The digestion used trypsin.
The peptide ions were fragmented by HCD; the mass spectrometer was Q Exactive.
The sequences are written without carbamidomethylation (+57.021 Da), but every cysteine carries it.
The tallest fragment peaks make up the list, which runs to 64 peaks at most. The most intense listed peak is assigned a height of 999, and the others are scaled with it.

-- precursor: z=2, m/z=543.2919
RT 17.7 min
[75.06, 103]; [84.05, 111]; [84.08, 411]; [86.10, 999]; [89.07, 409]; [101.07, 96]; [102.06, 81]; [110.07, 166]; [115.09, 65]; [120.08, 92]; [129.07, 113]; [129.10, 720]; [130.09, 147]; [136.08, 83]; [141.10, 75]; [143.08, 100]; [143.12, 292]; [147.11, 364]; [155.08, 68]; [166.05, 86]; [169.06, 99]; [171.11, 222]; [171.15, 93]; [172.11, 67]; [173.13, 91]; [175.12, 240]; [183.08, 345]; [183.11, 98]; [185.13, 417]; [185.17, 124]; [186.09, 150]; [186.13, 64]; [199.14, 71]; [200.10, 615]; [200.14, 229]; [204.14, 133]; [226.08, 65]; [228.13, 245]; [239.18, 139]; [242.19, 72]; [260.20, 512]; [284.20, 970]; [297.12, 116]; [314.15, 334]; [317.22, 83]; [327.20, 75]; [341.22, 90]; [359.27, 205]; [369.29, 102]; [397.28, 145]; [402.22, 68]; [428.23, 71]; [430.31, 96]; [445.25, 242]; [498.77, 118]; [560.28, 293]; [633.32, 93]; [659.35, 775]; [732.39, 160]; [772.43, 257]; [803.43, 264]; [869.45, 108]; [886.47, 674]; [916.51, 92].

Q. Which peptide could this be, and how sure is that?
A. AQNIVDQAAR (very strong)

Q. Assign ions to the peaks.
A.
imm. Q-NH3	84.05
imm. L/I	86.10
imm. Q	101.07
a(2)	172.11
y(1)	175.12
b(2)-NH3	183.08
b(2)	200.10
b(3)-NH3	297.12
b(3)	314.15
int(NIV)	327.20
y(4)-NH3	428.23
y(4)	445.25
y(9)-H2O^2	498.77
y(5)	560.28
y(6)	659.35
y(7)	772.43
y(8)-NH3	869.45
y(8)	886.47

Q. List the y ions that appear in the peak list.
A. y1, y4, y5, y6, y7 and y8.

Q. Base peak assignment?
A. At m/z 86.10: imm. L/I, corresponding to the immonium ion of leucine or isoleucine.

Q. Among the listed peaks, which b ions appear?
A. b2 and b3.